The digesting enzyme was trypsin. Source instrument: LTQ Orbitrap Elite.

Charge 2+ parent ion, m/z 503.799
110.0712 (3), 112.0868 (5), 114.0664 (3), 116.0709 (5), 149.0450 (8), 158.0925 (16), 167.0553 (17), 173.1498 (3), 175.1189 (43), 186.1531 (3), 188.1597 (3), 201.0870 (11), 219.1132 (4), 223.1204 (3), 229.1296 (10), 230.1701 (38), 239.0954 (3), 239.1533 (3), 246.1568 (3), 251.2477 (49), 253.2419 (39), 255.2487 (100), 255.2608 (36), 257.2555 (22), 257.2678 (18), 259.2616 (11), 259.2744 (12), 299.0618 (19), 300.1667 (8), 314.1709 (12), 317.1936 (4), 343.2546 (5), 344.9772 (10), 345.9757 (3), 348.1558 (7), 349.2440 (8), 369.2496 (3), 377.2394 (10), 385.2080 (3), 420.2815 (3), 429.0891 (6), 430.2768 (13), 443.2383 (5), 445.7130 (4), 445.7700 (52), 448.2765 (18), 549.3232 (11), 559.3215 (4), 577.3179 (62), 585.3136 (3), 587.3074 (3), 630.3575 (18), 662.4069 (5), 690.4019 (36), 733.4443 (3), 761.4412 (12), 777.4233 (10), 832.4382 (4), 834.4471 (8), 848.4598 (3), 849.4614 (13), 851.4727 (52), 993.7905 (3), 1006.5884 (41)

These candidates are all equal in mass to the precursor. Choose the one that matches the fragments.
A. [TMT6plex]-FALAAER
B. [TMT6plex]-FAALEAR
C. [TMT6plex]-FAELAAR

Result: C, [TMT6plex]-FAELAAR. Count of matched b and y ions: 5 for A, 7 for B and 11 for C.

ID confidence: 0.99
Identified fragments: 112.0868 immonium R-NH3 | 158.0925 y1-NH3 | 175.1189 y1 | 229.1296 y2-NH3 | 230.1701 tag ion | 246.1568 y2 | 300.1667 y3-NH3 | 314.1709 AEL internal | 317.1936 y3 | 349.2440 a1 | 377.2394 b1 | 385.2080 AELA internal | 420.2815 a2 | 430.2768 y4 | 448.2765 b2 | 549.3232 a3 | 559.3215 y5 | 577.3179 b3 | 630.3575 y6 | 662.4069 a4 | 690.4019 b4 | 733.4443 a5 | 761.4412 b5 | 1006.5884 precursor